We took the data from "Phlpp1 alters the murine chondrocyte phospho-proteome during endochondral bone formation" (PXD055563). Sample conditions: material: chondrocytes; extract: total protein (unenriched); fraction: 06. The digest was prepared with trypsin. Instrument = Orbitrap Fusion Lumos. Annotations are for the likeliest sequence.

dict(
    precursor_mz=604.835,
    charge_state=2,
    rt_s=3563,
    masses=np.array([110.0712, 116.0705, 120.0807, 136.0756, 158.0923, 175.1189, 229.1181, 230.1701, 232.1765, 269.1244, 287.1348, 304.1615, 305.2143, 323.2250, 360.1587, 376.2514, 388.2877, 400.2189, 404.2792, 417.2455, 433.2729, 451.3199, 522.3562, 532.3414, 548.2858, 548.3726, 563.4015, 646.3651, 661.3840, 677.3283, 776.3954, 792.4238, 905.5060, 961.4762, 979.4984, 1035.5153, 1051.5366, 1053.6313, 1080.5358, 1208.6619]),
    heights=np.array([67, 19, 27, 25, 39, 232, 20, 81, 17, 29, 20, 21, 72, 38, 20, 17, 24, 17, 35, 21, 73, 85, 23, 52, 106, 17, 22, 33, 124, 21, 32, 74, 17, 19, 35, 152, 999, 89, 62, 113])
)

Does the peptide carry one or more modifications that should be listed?
Yes, record a TMTpro tag on the N-terminus.

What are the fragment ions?
175.1189 is y(1)+ +R, 304.1615 is y(2)+ +E, 417.2455 is y(3)+ +L, 548.2858 is y(4)+ +M, 677.3283 is y(5)+ +E, 776.3954 is y(6)+ +V, 433.2729 is b(1)+ +(+304.21)-Q, 532.3414 is b(2)+ +V, 661.3840 is b(3)+ +E, 792.4238 is b(4)+ +M, 905.5060 is b(5)+ +L, 158.0923 is y(1)-NH3+, 287.1348 is y(2)-NH3+, 400.2189 is y(3)-NH3+, 1208.6619 is precursor+, 360.1587 is internal VEM, 305.2143 is whole tag

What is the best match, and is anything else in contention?
* (+304.21)-QVEMLER (prob. 0.99)